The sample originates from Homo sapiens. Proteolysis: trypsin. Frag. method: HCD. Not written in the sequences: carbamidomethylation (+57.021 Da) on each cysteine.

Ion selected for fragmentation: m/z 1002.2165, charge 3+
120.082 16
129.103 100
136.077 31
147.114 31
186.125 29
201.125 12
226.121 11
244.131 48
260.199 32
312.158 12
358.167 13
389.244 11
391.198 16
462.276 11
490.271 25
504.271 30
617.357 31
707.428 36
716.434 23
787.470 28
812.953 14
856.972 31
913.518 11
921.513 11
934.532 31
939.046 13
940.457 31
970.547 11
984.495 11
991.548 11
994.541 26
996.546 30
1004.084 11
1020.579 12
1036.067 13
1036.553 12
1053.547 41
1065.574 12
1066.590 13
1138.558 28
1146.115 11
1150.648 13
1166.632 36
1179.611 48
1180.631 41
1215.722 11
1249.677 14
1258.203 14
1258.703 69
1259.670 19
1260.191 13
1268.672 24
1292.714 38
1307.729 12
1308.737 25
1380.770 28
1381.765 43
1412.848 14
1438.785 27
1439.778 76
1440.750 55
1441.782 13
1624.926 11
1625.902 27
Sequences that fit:
1) KDFVSEAYLITLGKFINMFAVLDELK, 50%
2) KDFVSEAYLLTLGKFINMFAVLDELK, 50%
Neutral mass: 3003.628 Da
Fragment matches (top candidate): 129.103 = y1-18 | 1439.778 = y12 | 244.131 = b2 | 1179.611 = y10 | 1381.765 = b12 M+1 | 1053.547 = b9 | 1292.714 = y11 | 1166.632 = b10 | 260.199 = y2 | 856.972 = b15^2 | 136.077 = immonium Y | 940.457 = b8 | 147.114 = y1 | 617.357 = y5 | 934.532 = y8 | 504.271 = y4 | 996.546 = parent-17^3 | 186.125 = int GK | 1380.770 = b12 | 787.470 = y7 | 1438.785 = y25^2 | 490.271 = b4 | 716.434 = y6 | 391.198 = b3 | 120.082 = immonium F | 1258.203 = y22^2 | 812.953 = y14^2 | 1249.677 = y22-17^2 | 358.167 = int LDE | 1036.067 = b18^2 | 1307.729 = y23^2 | 1065.574 = y9 | 1624.926 = y14 | 389.244 = y3 | 226.121 = b2-18 | 970.547 = b17^2 | 462.276 = a4 | 913.518 = b16^2